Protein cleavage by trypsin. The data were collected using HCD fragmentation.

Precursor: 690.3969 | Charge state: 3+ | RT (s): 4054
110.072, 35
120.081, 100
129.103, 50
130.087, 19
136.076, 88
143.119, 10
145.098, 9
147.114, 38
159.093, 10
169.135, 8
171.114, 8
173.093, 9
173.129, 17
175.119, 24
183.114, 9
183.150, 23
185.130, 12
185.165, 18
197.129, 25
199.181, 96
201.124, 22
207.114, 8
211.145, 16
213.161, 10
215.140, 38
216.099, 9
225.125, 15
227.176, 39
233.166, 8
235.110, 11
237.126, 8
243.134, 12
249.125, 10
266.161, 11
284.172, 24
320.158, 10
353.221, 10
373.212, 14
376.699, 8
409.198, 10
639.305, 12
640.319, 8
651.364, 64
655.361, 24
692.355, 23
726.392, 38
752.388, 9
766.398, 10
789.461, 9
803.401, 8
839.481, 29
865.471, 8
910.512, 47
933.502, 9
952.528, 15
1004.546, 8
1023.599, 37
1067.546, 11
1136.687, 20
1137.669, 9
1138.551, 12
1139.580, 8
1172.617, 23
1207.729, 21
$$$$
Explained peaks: [(110.072, "immonium H"), (129.103, "y1-18"), (130.087, "y1-17"), (136.076, "immonium Y"), (143.119, "int. GL-28"), (147.114, "y1"), (171.114, "int. GL"), (185.130, "int. LA"), (199.181, "a2"), (216.099, "int. TN"), (227.176, "b2"), (266.161, "y2-18"), (284.172, "y2"), (655.361, "y6"), (692.355, "b6"), (726.392, "y7"), (839.481, "y8"), (910.512, "y9"), (933.502, "b9"), (1023.599, "y10"), (1136.687, "y11"), (1207.729, "y12")]
Sequence: LIYTNSGLAILALASNAVHK
Conf.: near certain
Mods: none
Elemental formula: C94H157N25O27
Bond coverage: 11 of 19
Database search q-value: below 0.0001
Measured neutral mass: 2068.169 Da